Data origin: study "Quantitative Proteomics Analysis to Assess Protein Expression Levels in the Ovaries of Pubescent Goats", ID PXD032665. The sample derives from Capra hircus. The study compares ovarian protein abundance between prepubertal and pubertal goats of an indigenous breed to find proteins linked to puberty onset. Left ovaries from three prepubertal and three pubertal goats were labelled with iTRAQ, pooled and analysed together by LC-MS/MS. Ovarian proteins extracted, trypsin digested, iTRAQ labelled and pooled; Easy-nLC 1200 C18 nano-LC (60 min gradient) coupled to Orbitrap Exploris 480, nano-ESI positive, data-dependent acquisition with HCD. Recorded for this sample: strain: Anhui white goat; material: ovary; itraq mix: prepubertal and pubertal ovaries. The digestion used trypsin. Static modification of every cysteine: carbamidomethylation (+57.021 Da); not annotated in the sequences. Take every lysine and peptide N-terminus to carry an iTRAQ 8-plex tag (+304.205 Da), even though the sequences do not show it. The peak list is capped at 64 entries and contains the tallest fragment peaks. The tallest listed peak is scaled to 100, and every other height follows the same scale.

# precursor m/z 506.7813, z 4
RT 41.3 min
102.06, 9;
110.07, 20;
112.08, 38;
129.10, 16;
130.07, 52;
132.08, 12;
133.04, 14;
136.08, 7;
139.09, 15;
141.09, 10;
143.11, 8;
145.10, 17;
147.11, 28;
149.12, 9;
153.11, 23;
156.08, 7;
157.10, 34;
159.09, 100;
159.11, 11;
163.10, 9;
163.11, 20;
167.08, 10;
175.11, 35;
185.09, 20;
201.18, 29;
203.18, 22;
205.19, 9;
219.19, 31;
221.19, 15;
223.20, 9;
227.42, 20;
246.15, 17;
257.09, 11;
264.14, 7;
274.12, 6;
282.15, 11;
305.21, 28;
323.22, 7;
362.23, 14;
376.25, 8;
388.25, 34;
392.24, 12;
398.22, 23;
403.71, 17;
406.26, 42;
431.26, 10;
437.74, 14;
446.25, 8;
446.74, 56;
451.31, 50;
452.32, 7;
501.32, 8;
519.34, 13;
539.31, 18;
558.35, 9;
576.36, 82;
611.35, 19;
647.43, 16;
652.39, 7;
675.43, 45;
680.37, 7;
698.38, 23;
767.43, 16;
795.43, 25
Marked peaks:
- imm C(cam), 133.04
- imm W, 159.09
- int. PSP-H2O, 264.14
- int. PSP, 282.15
- intact tag, 305.21
- y4 2+, 398.22
- b1, 406.26
- y5-H2O 2+, 437.74
- y5 2+, 446.74
- y1, 451.31
- b2, 519.34
- b3-H2O, 558.35
- b3, 576.36
- y2, 611.35
- a4, 647.43
- b4, 675.43
- y3-H2O, 680.37
- y3, 698.38
- y4, 795.43
Shortlist:
1) TIGVWSPSPPSCK (99%)
Error: -3.0 ppm; Bonds covered: 9 of 12; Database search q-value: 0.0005; Neutral mass: 2023.096 Da; Order not shown by the fragments: W5-S8